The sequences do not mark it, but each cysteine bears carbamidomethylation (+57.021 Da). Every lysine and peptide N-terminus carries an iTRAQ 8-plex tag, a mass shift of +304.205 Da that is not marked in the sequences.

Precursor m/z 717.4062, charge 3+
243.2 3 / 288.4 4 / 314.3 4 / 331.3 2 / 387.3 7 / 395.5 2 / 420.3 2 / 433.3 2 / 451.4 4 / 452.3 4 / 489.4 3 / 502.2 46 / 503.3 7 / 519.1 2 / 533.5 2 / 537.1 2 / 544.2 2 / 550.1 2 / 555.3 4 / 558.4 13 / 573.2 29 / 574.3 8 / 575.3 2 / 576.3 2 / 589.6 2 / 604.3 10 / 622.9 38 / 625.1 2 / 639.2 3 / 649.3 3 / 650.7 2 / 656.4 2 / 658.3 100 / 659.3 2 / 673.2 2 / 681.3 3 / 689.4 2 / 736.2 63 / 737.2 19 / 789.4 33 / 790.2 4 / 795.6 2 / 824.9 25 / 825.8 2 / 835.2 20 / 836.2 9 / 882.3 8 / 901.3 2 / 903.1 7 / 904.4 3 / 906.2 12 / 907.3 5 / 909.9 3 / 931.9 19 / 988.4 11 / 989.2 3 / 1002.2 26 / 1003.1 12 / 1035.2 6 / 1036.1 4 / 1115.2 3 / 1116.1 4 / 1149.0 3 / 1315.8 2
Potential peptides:
1. QLEDLVIEAVYADVLR: confident
Modifications: only the fixed ones
Calculated mass: 2149.1937 Da
Share of listed intensity explained: 82%
Cleavages seen: 11 of 15
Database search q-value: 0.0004
Order not shown by the fragments: Q1-L5
Fragment annotation:
y4	502.2
y5	573.2
y6	736.2
y7	835.2
y8	906.2
y9	1035.2
b5	903.1
b6	1002.2
b7^2+	558.4
b8^2+	622.9
b9^2+	658.3
b11^2+	789.4
b12^2+	824.9
b13^2+	882.3
b14^2+	931.9
b15^2+	988.4
b9-H2O^2+	649.3
y4 13C	503.3
y5 13C	574.3
y6 13C	737.2
y7 13C	836.2
y8 13C	907.3
b6 13C	1003.1
y9 13C	1036.1

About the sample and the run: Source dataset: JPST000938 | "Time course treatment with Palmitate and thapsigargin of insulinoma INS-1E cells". Species sampled: Rattus rattus. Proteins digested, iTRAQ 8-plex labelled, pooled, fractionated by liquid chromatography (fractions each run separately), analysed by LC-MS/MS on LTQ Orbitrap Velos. Recorded for this sample: material: INS-1E insulinoma cells; strain: INS-1E. Protease for the digest: trypsin. Instrument: LTQ Orbitrap Velos (fragmentation by CID). Fragment tolerance: 0.5 m/z.